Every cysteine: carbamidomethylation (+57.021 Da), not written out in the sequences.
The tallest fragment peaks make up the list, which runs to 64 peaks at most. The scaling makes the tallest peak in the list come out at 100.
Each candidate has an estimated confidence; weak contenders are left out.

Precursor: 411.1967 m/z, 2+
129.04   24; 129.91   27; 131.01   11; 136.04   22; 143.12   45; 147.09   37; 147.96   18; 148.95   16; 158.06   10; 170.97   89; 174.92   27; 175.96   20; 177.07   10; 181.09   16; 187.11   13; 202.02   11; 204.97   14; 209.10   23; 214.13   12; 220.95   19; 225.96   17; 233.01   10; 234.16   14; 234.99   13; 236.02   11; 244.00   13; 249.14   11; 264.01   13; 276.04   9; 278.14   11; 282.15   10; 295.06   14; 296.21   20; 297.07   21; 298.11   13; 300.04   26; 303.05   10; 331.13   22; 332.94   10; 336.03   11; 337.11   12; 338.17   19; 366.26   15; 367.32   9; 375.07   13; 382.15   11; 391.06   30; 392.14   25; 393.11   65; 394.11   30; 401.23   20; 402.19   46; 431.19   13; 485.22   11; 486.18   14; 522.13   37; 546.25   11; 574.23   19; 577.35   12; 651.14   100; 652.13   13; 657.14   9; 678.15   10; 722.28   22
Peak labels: y(1) +R at 174.92, y(3) +SE at 391.06, y(4) +M at 522.13, y(5) +E at 651.14, y(6) +A at 722.28, b(2) +VA at 170.97, b(3) +E at 300.04, a(2) at 143.12, p-H2O^2 at 402.19, y(5)+i at 652.13
Matches:
1. VAEMSER, secure
PTMs: none
Theoretical neutral mass: 820.3749 Da
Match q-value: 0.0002
Observed mass: 820.379 Da

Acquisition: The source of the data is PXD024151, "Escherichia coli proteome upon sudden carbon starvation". The sample under study is from Escherichia coli. Sample conditions: material: cells. Protease: trypsin. For these measurements the instrument was LTQ Orbitrap Elite and fragmentation was done by CID. Fragments were measured at unit resolution, so match them within 0.5 m/z.